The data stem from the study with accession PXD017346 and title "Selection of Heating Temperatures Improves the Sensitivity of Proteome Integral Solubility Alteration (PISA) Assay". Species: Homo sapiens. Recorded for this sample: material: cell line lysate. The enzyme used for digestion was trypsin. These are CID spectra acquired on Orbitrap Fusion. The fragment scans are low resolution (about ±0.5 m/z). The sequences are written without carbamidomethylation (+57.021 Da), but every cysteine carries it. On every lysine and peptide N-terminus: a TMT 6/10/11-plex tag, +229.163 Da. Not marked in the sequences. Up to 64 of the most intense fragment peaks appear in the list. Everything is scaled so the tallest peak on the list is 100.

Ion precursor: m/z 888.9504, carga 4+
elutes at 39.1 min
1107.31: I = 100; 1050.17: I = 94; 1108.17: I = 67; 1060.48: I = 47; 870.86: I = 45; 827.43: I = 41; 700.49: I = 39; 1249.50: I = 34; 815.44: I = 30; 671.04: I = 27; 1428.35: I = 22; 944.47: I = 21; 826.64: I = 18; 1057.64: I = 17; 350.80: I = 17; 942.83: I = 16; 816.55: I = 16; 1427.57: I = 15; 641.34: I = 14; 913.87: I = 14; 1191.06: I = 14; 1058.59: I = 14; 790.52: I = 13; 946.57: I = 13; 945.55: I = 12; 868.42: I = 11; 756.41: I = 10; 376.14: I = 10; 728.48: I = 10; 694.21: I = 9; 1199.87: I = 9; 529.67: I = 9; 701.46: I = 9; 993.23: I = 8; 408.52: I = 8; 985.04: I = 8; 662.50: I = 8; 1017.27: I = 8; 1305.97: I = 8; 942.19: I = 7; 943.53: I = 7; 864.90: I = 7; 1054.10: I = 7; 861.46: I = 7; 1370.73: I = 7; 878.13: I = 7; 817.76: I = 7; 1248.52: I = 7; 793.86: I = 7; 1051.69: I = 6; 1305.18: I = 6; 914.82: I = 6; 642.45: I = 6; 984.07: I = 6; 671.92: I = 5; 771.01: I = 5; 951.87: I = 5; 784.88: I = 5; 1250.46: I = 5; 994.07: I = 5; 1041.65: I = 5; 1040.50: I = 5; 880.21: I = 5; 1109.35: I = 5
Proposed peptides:
  PPSRPSPDSSESDWETLDPSVLEDPNLK [fairly confident, 90%]
Modifications: only the fixed ones | Theoretical neutral mass: 3551.7673 Da | Bond coverage: 9 of 27 | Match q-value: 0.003 | Taxon: Homo sapiens | Measured neutral mass: 3551.772 Da
Matched peaks: y4^2 350.80, y1 376.14, y5^2 408.52, y7^2 529.67, y10^2 671.04, y4 700.49, y4 isotope 701.46, y11^2 728.48, y5 815.44, y5 isotope 816.55, b14^2 878.13, b15^2 942.83, y6 944.47, y6 isotope 945.55, y15^2 or b16^2 993.23, y7 1057.64, y7 isotope 1058.59, b18^2 1107.31, b21^2 1248.52, b22^2 1305.18, b24^2 1427.57